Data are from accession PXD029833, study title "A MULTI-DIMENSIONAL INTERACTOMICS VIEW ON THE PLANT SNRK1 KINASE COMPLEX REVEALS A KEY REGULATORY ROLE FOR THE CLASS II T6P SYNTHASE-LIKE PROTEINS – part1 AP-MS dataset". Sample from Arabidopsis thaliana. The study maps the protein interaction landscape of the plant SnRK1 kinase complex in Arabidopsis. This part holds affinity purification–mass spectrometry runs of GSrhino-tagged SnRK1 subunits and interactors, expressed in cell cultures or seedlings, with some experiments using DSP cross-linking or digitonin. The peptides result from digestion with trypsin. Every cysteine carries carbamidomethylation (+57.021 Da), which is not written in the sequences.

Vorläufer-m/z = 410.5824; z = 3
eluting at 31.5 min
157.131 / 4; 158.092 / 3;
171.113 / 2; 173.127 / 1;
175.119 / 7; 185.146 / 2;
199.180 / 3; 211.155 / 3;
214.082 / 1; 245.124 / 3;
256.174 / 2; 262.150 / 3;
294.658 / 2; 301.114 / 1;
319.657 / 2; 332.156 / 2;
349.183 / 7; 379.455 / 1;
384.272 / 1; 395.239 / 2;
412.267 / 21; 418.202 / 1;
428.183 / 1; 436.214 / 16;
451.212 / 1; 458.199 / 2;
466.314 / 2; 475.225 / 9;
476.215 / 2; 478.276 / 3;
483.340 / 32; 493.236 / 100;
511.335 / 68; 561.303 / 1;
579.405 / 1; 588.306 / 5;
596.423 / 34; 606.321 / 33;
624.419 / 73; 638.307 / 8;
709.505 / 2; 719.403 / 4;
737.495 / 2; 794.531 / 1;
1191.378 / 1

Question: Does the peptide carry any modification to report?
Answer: No, none.

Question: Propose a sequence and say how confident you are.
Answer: RVVGVLLGSSSR - 99%

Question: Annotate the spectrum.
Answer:
158.092: y1-NH3+
171.113: internal-LG
175.119: y1+
245.124: y2-NH3+
256.174: b2+
262.150: y2+
294.658: y6-H2O++
332.156: y3-NH3+
349.183: y3+
384.272: a4+
395.239: b4-NH3+
412.267: b4+
418.202: y4-H2O+
436.214: y4+
475.225: y5-H2O+
483.340: a5+
493.236: y5+
511.335: b5+
588.306: y6-H2O+
596.423: a6+
606.321: y6+
624.419: b6+
709.505: a7+
719.403: y7+
737.495: b7+
794.531: b8+

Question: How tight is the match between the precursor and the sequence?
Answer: Referenced to the computed m/z of 410.5823, the error is +0.2 ppm.